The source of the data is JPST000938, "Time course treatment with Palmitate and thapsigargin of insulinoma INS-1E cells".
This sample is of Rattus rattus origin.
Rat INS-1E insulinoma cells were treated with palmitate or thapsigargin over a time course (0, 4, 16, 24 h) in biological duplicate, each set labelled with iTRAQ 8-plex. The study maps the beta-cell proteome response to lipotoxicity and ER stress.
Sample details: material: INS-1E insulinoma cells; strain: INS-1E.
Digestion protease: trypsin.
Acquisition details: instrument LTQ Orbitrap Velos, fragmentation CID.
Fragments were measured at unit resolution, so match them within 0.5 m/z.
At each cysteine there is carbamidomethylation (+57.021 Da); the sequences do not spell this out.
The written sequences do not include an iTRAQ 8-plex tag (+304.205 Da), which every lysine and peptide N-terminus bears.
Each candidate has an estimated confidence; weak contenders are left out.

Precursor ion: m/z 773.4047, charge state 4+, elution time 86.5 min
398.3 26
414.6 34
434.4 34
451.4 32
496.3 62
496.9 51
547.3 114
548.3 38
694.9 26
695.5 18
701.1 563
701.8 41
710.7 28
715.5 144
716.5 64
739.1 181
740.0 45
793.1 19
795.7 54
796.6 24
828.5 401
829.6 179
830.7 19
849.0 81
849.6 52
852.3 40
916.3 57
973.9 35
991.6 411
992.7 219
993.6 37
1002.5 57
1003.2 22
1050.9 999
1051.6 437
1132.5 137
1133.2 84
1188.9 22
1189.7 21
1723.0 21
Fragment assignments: 434.4 b1, 547.3 b2, 548.3 b2 13C, 701.1 y18+++, 710.7 y11++, 715.5 b4, 716.5 b4 13C, 739.1 y12++, 795.7 y13++, 828.5 b5, 829.6 b5 13C, 849.0 y22+++, 852.3 y14++, 916.3 y15++, 991.6 b6, 992.7 b6 13C, 1002.5 y17++, 1050.9 y18++, 1132.5 y19++, 1188.9 y20++
Top hit: EIPALYPGDQLLGYCSLFRVDGFR 99%
Elemental formula: C135[13C]7H216N35[15N]O39S; Matched intensity: 78%; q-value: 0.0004; From protein: von Willebrand factor A domain containing 5B2 (Vwa5b2, D4A7U5)